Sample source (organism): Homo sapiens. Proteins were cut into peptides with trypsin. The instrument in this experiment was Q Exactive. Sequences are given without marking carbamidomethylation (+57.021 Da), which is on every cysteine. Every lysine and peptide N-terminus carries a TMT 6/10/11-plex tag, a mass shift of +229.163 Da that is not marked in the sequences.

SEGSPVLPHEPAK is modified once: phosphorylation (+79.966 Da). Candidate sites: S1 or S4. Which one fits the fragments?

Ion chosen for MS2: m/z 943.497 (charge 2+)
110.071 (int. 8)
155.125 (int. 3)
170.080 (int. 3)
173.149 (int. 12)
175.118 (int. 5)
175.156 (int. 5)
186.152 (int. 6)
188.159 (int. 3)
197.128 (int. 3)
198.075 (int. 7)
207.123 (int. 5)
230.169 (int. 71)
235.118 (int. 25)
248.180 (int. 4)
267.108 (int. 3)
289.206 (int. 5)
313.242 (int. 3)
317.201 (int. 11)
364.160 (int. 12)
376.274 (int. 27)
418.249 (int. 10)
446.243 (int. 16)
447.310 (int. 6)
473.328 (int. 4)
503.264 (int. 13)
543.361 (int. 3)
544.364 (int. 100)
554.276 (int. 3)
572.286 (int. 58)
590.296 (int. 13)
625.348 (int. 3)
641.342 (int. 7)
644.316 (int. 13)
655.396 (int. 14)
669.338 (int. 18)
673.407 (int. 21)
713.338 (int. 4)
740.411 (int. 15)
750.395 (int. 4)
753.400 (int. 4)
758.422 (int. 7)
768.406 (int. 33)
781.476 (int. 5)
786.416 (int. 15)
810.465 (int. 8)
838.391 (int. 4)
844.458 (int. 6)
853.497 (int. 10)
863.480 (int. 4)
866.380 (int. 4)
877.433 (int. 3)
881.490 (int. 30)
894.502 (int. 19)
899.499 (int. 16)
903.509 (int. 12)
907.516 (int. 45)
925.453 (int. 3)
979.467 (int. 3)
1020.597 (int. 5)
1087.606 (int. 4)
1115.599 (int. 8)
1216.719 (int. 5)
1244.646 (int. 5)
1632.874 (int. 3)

It is S4, and not S1, that fits b1 at 317.201, b2 at 446.243 and b3 at 503.264. The modification lies on S4, hence SEGS[Phospho]PVLPHEPAK.

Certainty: almost certain
Explained peaks:
mz,ion
544.364,y3
230.169,tag ion
572.286,b4-H3PO4
907.516,y6
768.406,b6-H3PO4
881.490,b7-H3PO4
376.274,y1
235.118,int PH
673.407,y4
894.502,parent-H3PO4^2+
669.338,b5-H3PO4
446.243,b2
655.396,y4-H2O
503.264,b3
364.160,int PHE
317.201,b1
418.249,a2
1115.599,b9-H3PO4
110.071,imm. H
810.465,y5
447.310,y2
1244.646,b10-H3PO4
207.123,int PH-CO
289.206,a1
1216.719,y9
1020.597,y7
838.391,a6
866.380,b6
979.467,b7
267.108,int HE
197.128,int PV